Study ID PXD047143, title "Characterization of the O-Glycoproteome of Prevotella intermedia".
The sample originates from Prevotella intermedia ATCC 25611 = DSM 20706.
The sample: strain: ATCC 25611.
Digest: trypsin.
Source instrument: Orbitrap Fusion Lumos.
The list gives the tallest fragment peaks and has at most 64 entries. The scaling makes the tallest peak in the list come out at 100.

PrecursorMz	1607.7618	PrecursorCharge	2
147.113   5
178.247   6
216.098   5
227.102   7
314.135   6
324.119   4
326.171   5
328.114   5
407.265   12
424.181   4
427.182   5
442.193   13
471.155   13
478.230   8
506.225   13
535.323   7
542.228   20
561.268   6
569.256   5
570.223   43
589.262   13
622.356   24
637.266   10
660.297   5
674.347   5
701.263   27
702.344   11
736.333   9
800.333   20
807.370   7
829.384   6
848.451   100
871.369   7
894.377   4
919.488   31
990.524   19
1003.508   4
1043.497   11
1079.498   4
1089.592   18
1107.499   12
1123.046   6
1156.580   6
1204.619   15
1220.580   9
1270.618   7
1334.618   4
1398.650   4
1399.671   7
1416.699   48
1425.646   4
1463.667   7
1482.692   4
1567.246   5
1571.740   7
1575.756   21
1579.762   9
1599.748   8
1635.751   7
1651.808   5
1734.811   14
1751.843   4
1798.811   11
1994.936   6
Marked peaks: {"147.11": "y1", "216.10": "internal SQ", "227.10": "internal PE", "314.14": "internal PES", "324.12": "b3", "328.11": "internal PDD", "407.27": "y3", "427.18": "internal PDDV", "442.19": "internal PESQ", "471.16": "b4", "506.23": "b5-CH4SO", "535.32": "y4", "542.23": "a5", "569.26": "internal PDDVAA", "570.22": "b5", "589.26": "internal PESQF", "622.36": "y5", "637.27": "b6-CH4SO", "701.26": "b6", "702.34": "internal PESQFI", "736.33": "b7-CH4SO", "800.33": "b7", "807.37": "b8-CH4SO", "848.45": "y7", "871.37": "b8", "919.49": "y8", "990.52": "y9", "1043.50": "b10-CH4SO", "1079.50": "a10", "1089.59": "y10", "1107.50": "b10", "1123.05": "y20++", "1156.58": "b11-CH4SO", "1204.62": "y11", "1220.58": "b11", "1270.62": "b12-CH4SO", "1334.62": "b12", "1399.67": "y13-NH3", "1416.70": "y13", "1463.67": "b13", "1575.76": "precursor-CH4SO++", "1579.76": "y14", "1635.75": "b15", "1734.81": "y16-NH3", "1751.84": "y16", "1798.81": "b16", "1994.94": "y18"}
Putative peptide: [Gln->pyro-Glu]-QPDM[Oxidation]VMVAVHLNETAYPDDVAAPESQFIK
Assignment confidence: 99%
PTMs: cyclisation to pyroglutamate on the N-terminus and oxidation on M4; Explained intensity: 88%; Backbone bonds with an ion: 22 of 28; Measured neutral mass: 3213.509 Da; Order not fixed by the main ion series: Q1-D3, T14-A15, P17-D18, P23-E24, F27-I28